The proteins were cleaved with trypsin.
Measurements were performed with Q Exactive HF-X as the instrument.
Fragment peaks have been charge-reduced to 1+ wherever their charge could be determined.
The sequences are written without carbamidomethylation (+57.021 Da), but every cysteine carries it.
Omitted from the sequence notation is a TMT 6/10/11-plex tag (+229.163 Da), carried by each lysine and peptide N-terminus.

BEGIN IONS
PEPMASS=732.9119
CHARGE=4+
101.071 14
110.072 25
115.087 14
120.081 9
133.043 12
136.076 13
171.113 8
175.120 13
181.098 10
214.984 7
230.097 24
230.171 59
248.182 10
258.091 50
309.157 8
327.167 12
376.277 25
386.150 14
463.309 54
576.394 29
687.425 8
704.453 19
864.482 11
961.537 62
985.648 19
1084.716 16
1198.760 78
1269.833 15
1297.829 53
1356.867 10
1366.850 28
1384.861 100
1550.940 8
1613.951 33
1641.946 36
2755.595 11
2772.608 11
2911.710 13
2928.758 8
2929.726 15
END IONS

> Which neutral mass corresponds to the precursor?
2927.618 Da = 4 × (m/z − 1.00728).

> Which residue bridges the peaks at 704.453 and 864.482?
The separation is 160.029, consistent with cysteine (C) with carbamidomethylation at residue mass 160.031.

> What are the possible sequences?
GVIKEVNVSPCPTQPCQLSK (very high)

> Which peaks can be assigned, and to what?
b9+ 1384.861
b7+ 1198.760
y6+ 961.537
whole tag 230.171
y2+ 463.309
b8+ 1297.829
int. PC 258.091
b11+ 1641.946
a11+ 1613.951
y3+ 576.394
b9-H2O+ 1366.850
y1+ 376.277
int. PC-CO 230.097
y4+ 704.453
b5+ 985.648
b6+ 1084.716
a8+ 1269.833
int. QPC 386.150
Imm-Q 101.071
Imm-C(cam) 133.043
int. PTQ 327.167
y5+ 864.482
a9+ 1356.867
y4-NH3+ 687.425
int. PTQ-H2O 309.157

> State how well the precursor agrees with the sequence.
Theoretical m/z = 732.9118, thus error = +0.1 ppm.